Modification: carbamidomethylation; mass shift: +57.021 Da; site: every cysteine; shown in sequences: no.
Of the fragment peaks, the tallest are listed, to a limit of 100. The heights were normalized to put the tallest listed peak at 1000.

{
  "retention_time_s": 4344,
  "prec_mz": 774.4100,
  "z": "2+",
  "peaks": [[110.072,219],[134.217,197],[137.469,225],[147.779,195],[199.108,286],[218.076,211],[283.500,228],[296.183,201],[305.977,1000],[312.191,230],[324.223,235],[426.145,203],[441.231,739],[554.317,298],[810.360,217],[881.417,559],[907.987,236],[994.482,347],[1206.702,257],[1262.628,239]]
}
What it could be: {"[Acetyl]-VGLELIASENFASR": 0.40}
Measured neutral mass: 1546.805 Da
Matched peaks: 441.231 [b4], 881.417 [y8], 994.482 [y9], 554.317 [b5], 199.108 [b2], 312.191 [b3], 810.360 [y7]

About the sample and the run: The sample was prepared from Homo sapiens. Sample details: run type: fraction series; material: kidney cortex biopsy, pooled; fraction: gel slice 14. Enzymatic digestion was performed using trypsin. Acquisition was done on Q Exactive HF.